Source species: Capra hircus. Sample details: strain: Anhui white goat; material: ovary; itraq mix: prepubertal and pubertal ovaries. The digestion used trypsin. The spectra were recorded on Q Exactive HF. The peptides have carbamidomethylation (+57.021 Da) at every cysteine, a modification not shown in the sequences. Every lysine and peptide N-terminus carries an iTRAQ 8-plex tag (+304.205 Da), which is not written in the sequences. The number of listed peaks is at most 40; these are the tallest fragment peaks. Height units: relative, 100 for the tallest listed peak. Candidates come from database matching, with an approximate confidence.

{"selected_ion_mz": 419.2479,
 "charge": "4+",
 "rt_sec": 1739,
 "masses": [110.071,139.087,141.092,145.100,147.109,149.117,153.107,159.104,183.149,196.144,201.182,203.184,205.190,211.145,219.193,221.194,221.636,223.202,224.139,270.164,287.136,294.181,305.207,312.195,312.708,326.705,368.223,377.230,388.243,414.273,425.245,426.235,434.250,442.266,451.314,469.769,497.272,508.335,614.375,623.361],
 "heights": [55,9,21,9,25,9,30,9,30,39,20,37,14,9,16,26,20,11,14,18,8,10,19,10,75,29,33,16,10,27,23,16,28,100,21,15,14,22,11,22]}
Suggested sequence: HPITNAIDGK, probability 99%
Modifications: only the fixed ones | Calculated mass: 1672.9722 Da | Mass error: -5.8 ppm | Bond coverage: 9 of 9 | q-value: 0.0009 | Neutral mass: 1672.962 Da
Peak annotations: 451.314 (y1) | 508.335 (y2) | 623.361 (y3) | 442.266 (b1) | 221.636 (b1++) | 270.164 (b2++) | 326.705 (b3++) | 377.230 (b4++) | 434.250 (b5++) | 469.769 (b6++) | 368.223 (b4-H2O++) | 425.245 (b5-H2O++) | 414.273 (a1) | 110.071 (immonium H)